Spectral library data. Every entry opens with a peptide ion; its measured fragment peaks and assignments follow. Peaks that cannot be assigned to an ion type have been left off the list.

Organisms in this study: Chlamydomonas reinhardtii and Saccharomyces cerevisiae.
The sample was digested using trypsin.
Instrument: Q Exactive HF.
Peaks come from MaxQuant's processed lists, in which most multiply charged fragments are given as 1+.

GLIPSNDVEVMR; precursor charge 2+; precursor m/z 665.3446
pk 102.055 60 <E immonium> / pk 143.118 136 <a2> / pk 171.113 170 <b2> / pk 175.119 246 <y1>
pk 284.197 46 <b3> / pk 534.270 80 <y4> / pk 633.340 135 <y5> / pk 748.369 56 <y6>
pk 862.408 81 <y7> / pk 949.440 235 <y8> / pk 1046.493 999 <y9>
Confidence: 0.99

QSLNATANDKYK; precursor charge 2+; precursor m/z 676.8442
pk 101.071 252 <a1> / pk 129.102 999 <y1-H2O> / pk 130.087 215 <y1-NH3> / pk 136.076 284 <Y immonium>
pk 147.113 437 <y1> / pk 158.093 126 <NA-CO internal> / pk 173.093 122 <AT internal> / pk 173.130 175 <SL-CO internal>
pk 186.088 146 <NA internal> / pk 188.104 241 <a2> / pk 198.088 407 <b2-H2O> / pk 199.073 191 <b2-NH3>
pk 201.124 185 <SL internal> / pk 216.098 480 <b2> / pk 228.134 256 <LN internal> / pk 244.130 127 <DK internal>
pk 310.174 658 <y2> / pk 312.155 114 <b3-NH3> / pk 329.183 175 <b3> / pk 425.212 107 <b4-H2O>
pk 426.195 347 <b4-NH3> / pk 438.272 290 <y3> / pk 497.234 365 <b5-NH3> / pk 650.315 134 <y5-NH3>
pk 667.342 276 <y5> / pk 738.378 615 <y6> / pk 839.427 939 <y7> / pk 897.404 107 <b9-H2O>
pk 910.465 546 <y8> / pk 1007.489 254 <y9-NH3> / pk 1024.503 819 <y9> / pk 1137.594 417 <y10>
pk 1224.620 101 <y11>
Confidence: 0.99

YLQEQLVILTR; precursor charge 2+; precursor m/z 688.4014
pk 101.071 509 <Q immonium> / pk 136.076 808 <Y immonium> / pk 158.093 110 <y1-NH3> / pk 175.120 999 <y1>
pk 249.160 949 <a2> / pk 276.166 195 <y2> / pk 277.155 194 <b2> / pk 389.251 304 <y3>
pk 405.211 190 <b3> / pk 502.331 534 <y4> / pk 541.323 184 <y9-H2O^2+> / pk 601.404 480 <y5>
pk 714.494 209 <y6> / pk 842.548 521 <y7> / pk 971.595 726 <y8> / pk 1082.627 186 <b9-H2O>
pk 1099.648 711 <y9>
Confidence: 0.99